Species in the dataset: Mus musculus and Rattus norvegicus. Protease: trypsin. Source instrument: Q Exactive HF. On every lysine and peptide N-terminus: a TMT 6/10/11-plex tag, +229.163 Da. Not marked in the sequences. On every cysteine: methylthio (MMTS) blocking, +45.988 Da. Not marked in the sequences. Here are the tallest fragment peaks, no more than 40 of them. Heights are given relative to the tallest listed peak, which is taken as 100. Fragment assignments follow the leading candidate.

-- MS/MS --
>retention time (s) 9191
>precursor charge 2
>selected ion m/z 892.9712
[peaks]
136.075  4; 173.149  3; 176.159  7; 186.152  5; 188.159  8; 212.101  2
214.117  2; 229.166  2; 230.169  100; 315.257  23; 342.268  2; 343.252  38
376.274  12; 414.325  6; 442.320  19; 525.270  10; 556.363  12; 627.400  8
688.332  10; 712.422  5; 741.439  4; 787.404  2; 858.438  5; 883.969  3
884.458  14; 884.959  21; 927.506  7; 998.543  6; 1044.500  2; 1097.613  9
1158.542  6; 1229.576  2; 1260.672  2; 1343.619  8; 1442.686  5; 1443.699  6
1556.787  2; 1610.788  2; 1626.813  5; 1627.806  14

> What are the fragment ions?
376.274 y1 +K, 525.270 y2 +C, 688.332 y3 +Y, 787.404 y4 +V, 858.438 y5 +A, 1044.500 y7 +GE, 1158.542 y8 +N, 1229.576 y9 +A, 1343.619 y10 +N, 1442.686 y11 +V, 343.252 b1 +L, 442.320 b2 +V, 556.363 b3 +N, 627.400 b4 +A, 741.439 b5 +N, 927.506 b7 +GE, 998.543 b8 +A, 1097.613 b9 +V, 1260.672 b10 +Y, 315.257 a1, 414.325 a2, 883.969 precursor-H2O^2+, 884.458 precursor-NH3^2+, 214.117 VN internal, 136.075 immonium Y, 230.169 intact tag, 884.959 precursor-NH3^2+ 13C, 1443.699 y11 13C

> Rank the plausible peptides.
LVNANGEAVYCK
P(correct): 0.99
Could also be: -

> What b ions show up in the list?
b1, b2, b3, b4, b5, b7, b8, b9 and b10.